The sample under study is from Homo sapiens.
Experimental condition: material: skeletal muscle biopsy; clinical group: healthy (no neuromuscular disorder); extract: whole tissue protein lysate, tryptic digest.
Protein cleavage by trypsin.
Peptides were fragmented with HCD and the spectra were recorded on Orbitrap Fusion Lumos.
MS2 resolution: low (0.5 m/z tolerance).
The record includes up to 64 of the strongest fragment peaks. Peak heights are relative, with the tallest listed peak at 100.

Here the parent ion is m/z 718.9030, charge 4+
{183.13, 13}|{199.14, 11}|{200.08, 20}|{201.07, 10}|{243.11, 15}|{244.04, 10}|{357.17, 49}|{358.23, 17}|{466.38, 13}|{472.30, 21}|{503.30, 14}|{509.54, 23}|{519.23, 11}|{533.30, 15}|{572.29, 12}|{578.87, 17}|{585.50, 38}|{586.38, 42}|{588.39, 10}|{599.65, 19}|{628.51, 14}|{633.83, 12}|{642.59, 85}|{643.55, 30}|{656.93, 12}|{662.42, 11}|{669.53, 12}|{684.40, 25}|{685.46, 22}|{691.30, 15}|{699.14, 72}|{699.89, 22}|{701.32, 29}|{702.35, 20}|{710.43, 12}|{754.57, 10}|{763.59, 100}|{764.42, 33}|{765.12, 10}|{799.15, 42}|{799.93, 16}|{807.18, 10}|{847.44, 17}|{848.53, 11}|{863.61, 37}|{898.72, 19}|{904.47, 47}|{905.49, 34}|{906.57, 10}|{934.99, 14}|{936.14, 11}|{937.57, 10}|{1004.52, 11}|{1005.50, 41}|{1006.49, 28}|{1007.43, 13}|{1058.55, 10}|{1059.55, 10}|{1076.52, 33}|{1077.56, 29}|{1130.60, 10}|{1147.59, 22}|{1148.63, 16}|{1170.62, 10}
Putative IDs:
1. KGIIRPGTAFELLEAQ(deam)AATGYVIDPIK - medium
2. KGIIRPGTAFELLEAQAATGYVIDPIK with an M+1 precursor - very low
Neutral mass: 2871.583 Da
Peak labels, assuming the first:
mz,ion
243.11,y2-NH3
357.17,y3
358.23,y3 M+1
472.30,y4
585.50,y5
642.59,b12 2+
684.40,y6
699.14,b13 2+
754.57,b14-H2O 2+
763.59,b14 2+
799.15,b15 2+
847.44,y7
848.53,y7 M+1
863.61,b16 2+
904.47,y8
905.49,y8 M+1
934.99,b18 2+
1004.52,b20-H2O 2+
1005.50,y9
1006.49,y9 M+1
1058.55,y10-H2O
1076.52,y10
1130.60,y11-NH3
1147.59,y11
1148.63,y11 M+1
1170.62,b11